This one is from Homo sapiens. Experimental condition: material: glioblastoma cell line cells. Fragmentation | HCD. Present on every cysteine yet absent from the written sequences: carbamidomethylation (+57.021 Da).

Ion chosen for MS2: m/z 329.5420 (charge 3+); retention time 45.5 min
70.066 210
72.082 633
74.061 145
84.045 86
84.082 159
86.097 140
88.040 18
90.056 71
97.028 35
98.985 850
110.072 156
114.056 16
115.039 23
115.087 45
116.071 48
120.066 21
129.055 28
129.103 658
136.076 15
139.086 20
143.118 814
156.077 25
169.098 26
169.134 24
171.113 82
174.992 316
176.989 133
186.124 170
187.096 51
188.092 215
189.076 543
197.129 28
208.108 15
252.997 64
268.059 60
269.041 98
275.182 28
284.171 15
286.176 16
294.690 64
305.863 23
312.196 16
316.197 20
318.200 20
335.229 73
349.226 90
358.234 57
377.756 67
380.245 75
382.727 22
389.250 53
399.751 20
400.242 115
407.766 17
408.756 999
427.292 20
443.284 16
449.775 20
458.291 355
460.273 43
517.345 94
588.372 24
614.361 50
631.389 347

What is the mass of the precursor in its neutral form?
985.604 Da, where the mass equals 3 times (m/z − 1.00728).

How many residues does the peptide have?
Length: 9 residues.

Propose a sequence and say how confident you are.
AVGKNKRLT (confidence 99%)

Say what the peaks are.
120.066 [y1], 389.250 [y3], 517.345 [y4], 631.389 [y5], 316.197 [y5^2], 380.245 [y6^2], 408.756 [y7^2], 458.291 [y8^2], 305.863 [y8^3], 171.113 [b2], 186.124 [y3-H2O^2], 614.361 [y5-NH3], 399.751 [y7-H2O^2], 400.242 [y7-NH3^2], 449.775 [y8-NH3^2], 143.118 [a2], 72.082 [immonium V], 74.061 [immonium T], 84.082 [immonium K-NH3], 86.097 [immonium L/I]